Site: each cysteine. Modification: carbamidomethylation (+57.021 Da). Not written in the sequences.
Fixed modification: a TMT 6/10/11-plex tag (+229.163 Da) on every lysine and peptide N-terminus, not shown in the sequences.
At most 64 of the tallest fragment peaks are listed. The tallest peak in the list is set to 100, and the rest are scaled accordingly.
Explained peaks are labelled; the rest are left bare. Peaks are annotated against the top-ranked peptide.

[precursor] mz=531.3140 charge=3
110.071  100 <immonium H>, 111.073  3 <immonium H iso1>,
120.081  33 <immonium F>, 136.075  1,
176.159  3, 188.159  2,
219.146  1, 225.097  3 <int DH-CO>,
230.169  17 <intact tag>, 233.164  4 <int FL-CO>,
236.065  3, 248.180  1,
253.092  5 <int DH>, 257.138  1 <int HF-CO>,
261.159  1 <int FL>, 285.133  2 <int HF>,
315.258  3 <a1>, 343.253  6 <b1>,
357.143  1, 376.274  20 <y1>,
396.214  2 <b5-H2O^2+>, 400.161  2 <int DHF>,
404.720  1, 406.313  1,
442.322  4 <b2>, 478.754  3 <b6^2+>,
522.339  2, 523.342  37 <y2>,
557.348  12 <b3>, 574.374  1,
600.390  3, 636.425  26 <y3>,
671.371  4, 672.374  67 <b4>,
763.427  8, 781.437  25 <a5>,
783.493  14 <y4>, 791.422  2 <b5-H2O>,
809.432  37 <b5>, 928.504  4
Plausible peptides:
#1 LVDDHFLFK, 0.99
Precursor mass error: +1.6 ppm
Intensity explained: 92%
Bonds covered: 8 of 8
Neutral mass: 1590.920 Da

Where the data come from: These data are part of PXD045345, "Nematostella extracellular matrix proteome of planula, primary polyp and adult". This sample is of Nematostella vectensis origin. Conditions of this sample: material: decellularized mesoglea (extracellular matrix). The peptides come from proteins digested with trypsin. Recorded on Q Exactive.